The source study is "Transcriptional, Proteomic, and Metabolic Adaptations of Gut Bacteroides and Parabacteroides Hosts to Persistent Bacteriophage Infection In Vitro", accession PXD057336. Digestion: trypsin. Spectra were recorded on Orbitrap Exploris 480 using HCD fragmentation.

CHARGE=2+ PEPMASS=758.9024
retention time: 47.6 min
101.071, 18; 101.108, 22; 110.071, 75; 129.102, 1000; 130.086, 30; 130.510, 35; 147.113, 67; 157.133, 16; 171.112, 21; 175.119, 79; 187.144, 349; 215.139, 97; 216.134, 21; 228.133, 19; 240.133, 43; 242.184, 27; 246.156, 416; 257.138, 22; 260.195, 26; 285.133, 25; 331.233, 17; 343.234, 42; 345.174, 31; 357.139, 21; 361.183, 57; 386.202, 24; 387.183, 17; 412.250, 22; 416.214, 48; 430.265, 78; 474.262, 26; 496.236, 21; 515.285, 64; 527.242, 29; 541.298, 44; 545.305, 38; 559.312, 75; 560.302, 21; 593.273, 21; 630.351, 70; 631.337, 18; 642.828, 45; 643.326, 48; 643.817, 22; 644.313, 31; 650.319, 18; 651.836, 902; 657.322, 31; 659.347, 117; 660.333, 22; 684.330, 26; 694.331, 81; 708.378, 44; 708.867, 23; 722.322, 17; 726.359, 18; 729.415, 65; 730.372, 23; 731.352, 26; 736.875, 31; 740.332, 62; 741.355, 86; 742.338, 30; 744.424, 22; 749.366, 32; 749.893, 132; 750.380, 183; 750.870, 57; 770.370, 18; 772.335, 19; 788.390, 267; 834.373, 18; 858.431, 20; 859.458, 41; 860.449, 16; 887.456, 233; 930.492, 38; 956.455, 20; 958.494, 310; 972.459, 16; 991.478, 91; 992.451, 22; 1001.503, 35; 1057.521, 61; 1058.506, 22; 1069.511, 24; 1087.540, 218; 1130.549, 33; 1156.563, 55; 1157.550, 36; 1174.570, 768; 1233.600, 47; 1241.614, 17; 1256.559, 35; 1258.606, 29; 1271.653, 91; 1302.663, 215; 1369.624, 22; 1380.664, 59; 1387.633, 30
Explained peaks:
- imm K, 101.11
- internal-AV, 171.11
- y1, 175.12
- a2, 187.14
- b2, 215.14
- internal-KS, 216.13
- internal-IK, 242.18
- y2, 246.16
- b3, 343.23
- internal-KSE, 345.17
- y3, 361.18
- internal-KSEA, 416.21
- b4, 430.27
- y4, 474.26
- b5-H2O, 541.30
- y5, 545.31
- b5, 559.31
- b6, 630.35
- y12-H2O^2, 642.83
- y12-NH3^2, 643.33
- y12^2, 651.84
- y6, 659.35
- y13^2, 708.38
- b7, 729.42
- prec-H2O^2, 749.89
- y7, 788.39
- y8, 887.46
- y9, 958.49
- y10, 1087.54
- y11-H2O, 1156.56
- y11-NH3, 1157.55
- y11, 1174.57
- b12, 1271.65
- y12, 1302.66
Sequence: TIKSEAVENAIDAR (high, 99%)
Chemical formula: C63H109N19O24
Theoretical neutral mass: 1515.7893 Da
Precursor error: +0.6 ppm
Share of listed intensity explained: 61%
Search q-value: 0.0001
Order not fixed by the main ion series: none